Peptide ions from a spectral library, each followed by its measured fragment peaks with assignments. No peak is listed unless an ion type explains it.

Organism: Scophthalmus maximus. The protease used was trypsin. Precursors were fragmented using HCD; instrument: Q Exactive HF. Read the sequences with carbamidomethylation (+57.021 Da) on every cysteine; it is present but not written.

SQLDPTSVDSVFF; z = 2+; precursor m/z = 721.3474
```
> 120.081 100.0 (imm F)
> 166.086 17.3 (y1)
> 201.124 3.3 (int(LD-CO))
> 216.098 22.1 (b2)
> 229.118 4.2 (int(LD))
> 284.126 5.8 (int(SVD-H2O))
> 295.147 3.0 (y2-H2O)
> 302.135 5.0 (int(SVD))
> 313.155 36.5 (y2)
> 329.184 3.9 (b3)
> 444.209 8.7 (b4)
> 500.235 10.0 (int(PTSVD))
> 642.310 2.7 (b6)
> 711.334 2.6 (b7-H2O)
> 729.337 4.8 (b7)
> 810.393 4.1 (b8-H2O)
> 828.407 7.1 (b8)
> 943.439 3.0 (b9)
> 1012.457 9.1 (b10-H2O)
> 1030.471 5.4 (b10)
> 1111.520 4.0 (b11-H2O)
```
Estimated confidence: 0.99

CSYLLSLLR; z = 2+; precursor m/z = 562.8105
```
> 133.044 32.3 (a1)
> 136.076 33.4 (imm Y)
> 175.119 16.9 (y1)
> 220.075 41.7 (a2)
> 230.059 17.3 (b2-H2O)
> 248.070 39.9 (b2)
> 288.205 11.0 (y2)
> 393.124 45.1 (b3-H2O)
> 411.135 36.3 (b3)
> 488.321 68.0 (y4)
> 601.404 100.0 (y5)
> 714.489 92.5 (y6)
> 877.551 93.4 (y7)
> 964.583 22.0 (y8)
```
Estimated confidence: 0.99

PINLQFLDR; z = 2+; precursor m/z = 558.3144
```
> 120.080 7.9 (imm F)
> 175.119 21.7 (y1)
> 183.149 94.0 (a2)
> 211.144 26.1 (b2)
> 325.187 25.6 (b3)
> 403.230 4.6 (y3)
> 438.274 4.7 (b4)
> 549.801 6.3 (precursor-NH3++)
> 550.299 24.0 (y4)
> 678.356 26.2 (y5)
> 791.442 31.3 (y6)
> 888.454 9.7 (y7-NH3)
> 905.484 100.0 (y7)
> 1018.568 26.6 (y8)
```
Estimated confidence: 0.99

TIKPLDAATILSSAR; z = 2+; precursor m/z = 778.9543
```
> 175.119 6.3 (y1)
> 183.150 3.7 (int(PL-CO))
> 187.144 16.1 (a2)
> 201.125 3.7 (int(LS))
> 211.145 2.2 (int(PL))
> 215.139 7.0 (b2)
> 229.121 4.0 (int(LD))
> 242.185 2.3 (int(IK))
> 440.292 2.3 (b4)
> 607.841 7.4 (y12++)
> 662.887 2.3 (y13-H2O++)
> 663.387 2.7 (y13-H2O++ isotope)
> 668.405 2.7 (b6)
> 671.888 40.7 (y13++)
> 747.443 6.1 (y7)
> 818.478 5.3 (y8)
> 889.509 9.5 (y9)
> 1004.535 8.7 (y10)
> 1117.630 4.2 (y11)
> 1214.675 100.0 (y12)
> 1342.772 5.7 (y13)
```
Estimated confidence: 0.99